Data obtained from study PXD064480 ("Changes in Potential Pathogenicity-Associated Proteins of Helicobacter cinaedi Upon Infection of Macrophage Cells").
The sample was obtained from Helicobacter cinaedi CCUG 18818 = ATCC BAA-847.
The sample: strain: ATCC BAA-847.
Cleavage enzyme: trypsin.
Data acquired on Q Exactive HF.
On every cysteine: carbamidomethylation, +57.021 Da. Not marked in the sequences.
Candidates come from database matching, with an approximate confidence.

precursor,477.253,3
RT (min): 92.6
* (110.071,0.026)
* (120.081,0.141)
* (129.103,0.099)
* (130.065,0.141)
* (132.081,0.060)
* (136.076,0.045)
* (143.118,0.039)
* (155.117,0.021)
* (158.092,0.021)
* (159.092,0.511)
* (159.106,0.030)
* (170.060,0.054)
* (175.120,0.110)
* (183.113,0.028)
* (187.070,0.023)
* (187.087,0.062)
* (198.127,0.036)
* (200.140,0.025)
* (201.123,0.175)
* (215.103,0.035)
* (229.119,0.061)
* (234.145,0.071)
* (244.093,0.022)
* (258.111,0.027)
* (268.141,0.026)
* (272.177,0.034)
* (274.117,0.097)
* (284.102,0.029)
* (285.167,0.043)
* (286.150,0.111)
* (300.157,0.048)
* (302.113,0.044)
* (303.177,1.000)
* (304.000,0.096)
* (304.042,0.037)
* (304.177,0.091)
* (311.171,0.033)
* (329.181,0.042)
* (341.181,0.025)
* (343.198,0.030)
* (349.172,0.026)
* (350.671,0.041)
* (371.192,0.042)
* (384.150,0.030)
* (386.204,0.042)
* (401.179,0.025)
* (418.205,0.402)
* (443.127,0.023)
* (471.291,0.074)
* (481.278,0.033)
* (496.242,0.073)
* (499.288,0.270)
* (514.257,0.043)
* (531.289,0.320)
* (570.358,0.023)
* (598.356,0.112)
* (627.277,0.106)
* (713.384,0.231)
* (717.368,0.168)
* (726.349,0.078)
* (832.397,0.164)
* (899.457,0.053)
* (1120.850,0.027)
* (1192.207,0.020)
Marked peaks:
175.120	y1 +R
303.177	y2 +Q
418.205	y3 +D
531.289	y4 +L
717.368	y5 +W
832.397	y6 +D
200.140	b2 +KA
329.181	b3 +E
386.204	b4 +G
499.288	b5 +L
598.356	b6 +V
713.384	b7 +D
899.457	b8 +W
158.092	y1-NH3
285.167	y2-H2O
286.150	y2-NH3
401.179	y3-NH3
350.671	y5-NH3^2
183.113	b2-NH3
311.171	b3-H2O
481.278	b5-H2O
471.291	a5
570.358	a6
187.070	internal EG
201.123	internal LD-CO
215.103	internal VD
229.119	internal LD
244.093	internal DQ
274.117	internal DW-CO
300.157	internal EGL
302.113	internal DW
371.192	internal AEGL
159.092	imm(W)
Candidate: KAEGLVDWLDQR (99%)
Formula: C63H100N18O20; Bonds covered: 10 of 11; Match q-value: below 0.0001